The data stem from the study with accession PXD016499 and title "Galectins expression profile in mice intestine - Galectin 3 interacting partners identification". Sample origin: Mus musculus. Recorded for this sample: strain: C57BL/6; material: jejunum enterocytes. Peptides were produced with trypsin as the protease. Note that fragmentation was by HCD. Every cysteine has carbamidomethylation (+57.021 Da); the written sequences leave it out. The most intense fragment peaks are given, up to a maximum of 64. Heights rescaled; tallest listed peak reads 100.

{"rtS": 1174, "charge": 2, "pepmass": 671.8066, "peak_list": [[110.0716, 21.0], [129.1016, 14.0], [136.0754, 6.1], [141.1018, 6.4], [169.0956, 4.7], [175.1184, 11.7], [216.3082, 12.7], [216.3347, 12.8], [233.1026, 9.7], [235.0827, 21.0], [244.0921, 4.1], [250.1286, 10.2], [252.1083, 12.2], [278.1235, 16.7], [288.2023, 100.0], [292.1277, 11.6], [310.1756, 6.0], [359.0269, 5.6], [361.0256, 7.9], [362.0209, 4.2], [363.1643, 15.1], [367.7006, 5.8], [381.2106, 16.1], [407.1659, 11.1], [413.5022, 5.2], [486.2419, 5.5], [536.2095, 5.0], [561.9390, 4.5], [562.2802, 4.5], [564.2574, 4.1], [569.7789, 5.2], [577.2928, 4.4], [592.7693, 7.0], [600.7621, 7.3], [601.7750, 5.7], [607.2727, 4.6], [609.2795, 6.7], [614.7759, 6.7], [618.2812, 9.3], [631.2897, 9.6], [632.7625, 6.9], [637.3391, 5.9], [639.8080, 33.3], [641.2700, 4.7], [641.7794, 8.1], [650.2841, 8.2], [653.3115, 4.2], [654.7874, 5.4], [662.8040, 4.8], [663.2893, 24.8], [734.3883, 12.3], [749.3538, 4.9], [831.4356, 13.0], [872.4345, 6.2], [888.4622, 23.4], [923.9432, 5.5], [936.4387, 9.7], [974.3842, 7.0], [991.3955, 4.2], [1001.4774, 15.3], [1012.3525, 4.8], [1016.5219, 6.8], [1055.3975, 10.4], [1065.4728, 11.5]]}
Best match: (+26)-NHEEEM(ox)KDLR (moderate)
Measured neutral mass: 1341.599 Da
Ions assigned:
  288.2023 y_2
  639.8080 p-CH4SO^2+
  663.2893 p-NH3^2+
  110.0716 imm(H)
  278.1235 b_2
  175.1184 y_1
  407.1659 b_3
  1055.3975 b_8
  250.1286 a_2
  936.4387 y_7
  592.7693 y_9-H2O^2+
  601.7750 y_9^2+
  569.7789 y_9-CH4SO^2+
  536.2095 b_4
  662.8040 p-H2O^2+